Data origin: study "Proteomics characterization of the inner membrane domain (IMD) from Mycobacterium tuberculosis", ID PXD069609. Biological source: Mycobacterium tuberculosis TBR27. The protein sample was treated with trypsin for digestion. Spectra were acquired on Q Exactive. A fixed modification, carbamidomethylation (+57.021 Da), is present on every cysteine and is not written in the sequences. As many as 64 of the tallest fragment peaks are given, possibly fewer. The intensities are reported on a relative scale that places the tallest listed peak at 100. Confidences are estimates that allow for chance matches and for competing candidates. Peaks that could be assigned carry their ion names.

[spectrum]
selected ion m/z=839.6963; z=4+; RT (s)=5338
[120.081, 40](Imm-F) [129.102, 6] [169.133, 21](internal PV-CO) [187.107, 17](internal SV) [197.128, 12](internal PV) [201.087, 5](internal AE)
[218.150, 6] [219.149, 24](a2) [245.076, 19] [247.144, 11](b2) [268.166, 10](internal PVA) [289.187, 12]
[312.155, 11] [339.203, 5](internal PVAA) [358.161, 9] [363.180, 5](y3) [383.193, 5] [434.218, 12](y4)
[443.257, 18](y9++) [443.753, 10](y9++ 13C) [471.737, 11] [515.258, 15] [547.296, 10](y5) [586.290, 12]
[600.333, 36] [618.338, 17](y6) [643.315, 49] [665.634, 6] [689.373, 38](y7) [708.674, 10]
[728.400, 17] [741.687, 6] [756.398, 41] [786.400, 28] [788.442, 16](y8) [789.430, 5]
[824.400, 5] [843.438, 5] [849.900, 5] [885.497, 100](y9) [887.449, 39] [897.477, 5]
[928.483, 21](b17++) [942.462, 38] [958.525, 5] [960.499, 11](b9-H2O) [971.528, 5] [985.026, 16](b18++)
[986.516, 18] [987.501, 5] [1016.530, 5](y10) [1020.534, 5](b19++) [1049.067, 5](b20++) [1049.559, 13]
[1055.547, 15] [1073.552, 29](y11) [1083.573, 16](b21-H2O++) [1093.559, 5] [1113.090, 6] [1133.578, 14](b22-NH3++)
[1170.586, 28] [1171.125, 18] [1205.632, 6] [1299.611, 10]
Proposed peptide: VFAELSPHPLLTHAVDQIAGSVGMPVAALAGMR
Probability correct: 90%
Modifications: none; Elemental formula: C150H243N41O42S2; Calculated mass: 3354.7581 Da; Matched intensity: 48%; From protein: Phthioceranic/hydroxyphthioceranic acid synthase (pks2, P9WQE9); Organism: Mycobacterium tuberculosis; Precursor neutral mass: 3354.756 Da; Stretches of unproven order: V1-F2, A3-Q17, S21-V22, G31-R33